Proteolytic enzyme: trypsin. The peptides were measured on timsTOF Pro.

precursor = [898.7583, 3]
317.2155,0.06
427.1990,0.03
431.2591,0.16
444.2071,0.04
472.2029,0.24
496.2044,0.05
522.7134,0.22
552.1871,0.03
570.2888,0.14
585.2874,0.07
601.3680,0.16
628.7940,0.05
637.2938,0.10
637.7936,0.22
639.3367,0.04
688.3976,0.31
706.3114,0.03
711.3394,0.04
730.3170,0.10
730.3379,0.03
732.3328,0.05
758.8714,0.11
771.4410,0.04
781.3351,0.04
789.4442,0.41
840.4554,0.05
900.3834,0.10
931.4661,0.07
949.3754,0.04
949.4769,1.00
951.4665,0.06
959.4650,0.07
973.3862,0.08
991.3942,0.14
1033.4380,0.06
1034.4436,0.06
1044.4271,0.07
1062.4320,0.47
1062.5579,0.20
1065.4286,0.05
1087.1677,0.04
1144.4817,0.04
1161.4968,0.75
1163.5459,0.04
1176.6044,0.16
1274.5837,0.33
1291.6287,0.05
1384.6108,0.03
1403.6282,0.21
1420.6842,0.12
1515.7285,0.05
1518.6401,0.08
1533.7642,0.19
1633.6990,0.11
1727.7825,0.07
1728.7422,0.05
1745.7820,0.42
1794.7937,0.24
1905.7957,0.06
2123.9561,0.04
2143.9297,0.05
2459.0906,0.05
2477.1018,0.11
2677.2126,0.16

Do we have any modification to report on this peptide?
Yes. What should be reported: carbamidomethylation on C6, carbamidomethylation on C7 and carbamidomethylation on C16.

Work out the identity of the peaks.
y3 (317.22); y4 (431.26); y6 (601.37); y7 (688.40); y8 (789.44); y9 (949.48); y10 (1062.56); y11 (1176.60); y12 (1291.63); y13 (1420.68); y14 (1533.76); b5 (570.29); b6 (730.32); b8 (991.39); b9 (1062.43); b10 (1161.50); b11 (1274.58); b12 (1403.63); b13 (1518.64); b15 (1745.78); b16 (1905.80); b22 (2477.10); y8-H2O (771.44); y9-H2O (931.47); y14-H2O (1515.73); y14-NH3^2+ (758.87); b8-H2O (973.39); b9-H2O (1044.43); b10-NH3 (1144.48); b15-H2O (1727.78); b15-NH3 (1728.74); b22-H2O (2459.09); a9 (1034.44); internal LEDN (472.20)

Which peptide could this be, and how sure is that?
* IAQEQC[Carbamidomethyl]C[Carbamidomethyl]TAVLEDNIC[Carbamidomethyl]TSGINVAK (prob. 0.99)

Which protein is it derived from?
Fibulin-1 (A0A8C1JB65, Cyprinus carpio), residues 57 to 80; number of other genes with the same peptide: 20.

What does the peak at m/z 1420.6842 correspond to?
It is y13 at m/z 1420.6842: the last 13 residues (EDNICTSGINVAK), charge 1+.

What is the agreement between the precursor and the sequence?
The computed m/z is 898.7559; the error is therefore +2.7 ppm.